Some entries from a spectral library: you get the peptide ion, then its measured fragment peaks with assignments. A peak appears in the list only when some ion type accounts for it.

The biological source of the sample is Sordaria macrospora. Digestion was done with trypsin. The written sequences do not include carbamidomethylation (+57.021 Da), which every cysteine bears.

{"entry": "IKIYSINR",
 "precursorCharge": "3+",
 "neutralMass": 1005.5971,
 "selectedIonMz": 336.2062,
 "ms2": [[84.081, 20, "immonium K-17"], [86.097, 100, "immonium L/I"], [101.108, 1, "immonium K"], [136.076, 20, "immonium Y"], [158.092, 1, "y(1)-17"], [175.119, 13, "y(1)"], [223.107, 2, "int(YS-28)"], [224.176, 2, "b(2)-18"], [242.185, 5, "b(2)"], [251.101, 1, "int(YS)"], [272.135, 18, "y(2)-17"], [289.161, 46, "y(2)"], [294.181, 3, "b(5)-18(2+)"], [355.270, 3, "b(3)"], [402.245, 20, "y(3)"], [405.247, 2, "int(KIY)"], [471.267, 2, "y(4)-18"], [489.278, 21, "y(4)"], [492.281, 2, "int(KIYS)"], [587.360, 1, "b(5)-18"], [605.363, 2, "b(5)"], [634.330, 4, "y(5)-18"], [652.342, 23, "y(5)"], [765.419, 8, "y(6)"]]}
Assignment confidence: confident, 99%

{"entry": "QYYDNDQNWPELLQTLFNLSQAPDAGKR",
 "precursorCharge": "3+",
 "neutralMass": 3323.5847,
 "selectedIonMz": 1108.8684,
 "ms2": [[262.117, 4, "int(FN)"], [264.135, 28, "a(2)"], [274.119, 4, "b(2)-18"], [279.097, 4, "int(YD)"], [292.130, 13, "b(2)"], [340.187, 17, "int(PEL)"], [431.273, 33, "y(4)"], [453.270, 4, "int(PELL)"], [455.193, 6, "b(3)"], [508.165, 4, "int(YDND)"], [552.205, 4, "b(4)-18"], [578.802, 3, "y(11)(2+)"], [581.325, 9, "int(PELLQ)"], [643.353, 48, "y(6)"], [714.389, 31, "y(7)"], [781.282, 7, "b(6)-18"], [782.258, 11, "b(6)-17"], [842.444, 21, "y(8)"], [909.336, 3, "b(7)-18"], [910.310, 3, "b(7)-17"], [929.476, 66, "y(9)"], [936.530, 3, "y(17)(2+)"], [1023.377, 5, "b(8)-18"], [1024.362, 10, "b(8)-17"], [1041.064, 3, "y(19)-17(2+)"], [1042.569, 17, "y(10)"], [1142.621, 6, "y(20)(2+)"], [1156.612, 32, "y(11)"], [1209.460, 18, "b(9)-18"], [1210.450, 45, "b(9)-17"], [1227.462, 8, "b(9)"], [1286.641, 4, "y(12)-17"], [1303.675, 59, "y(12)"], [1416.767, 19, "y(13)"], [1435.562, 3, "b(11)-18"], [1436.542, 3, "b(11)-17"], [1500.765, 4, "y(14)-17"], [1549.625, 3, "b(12)-17"], [1628.842, 3, "y(15)-17"], [1645.845, 14, "y(15)"], [1758.939, 4, "y(16)"], [2098.116, 100, "y(19)"]]}
Assignment confidence: confident, 99%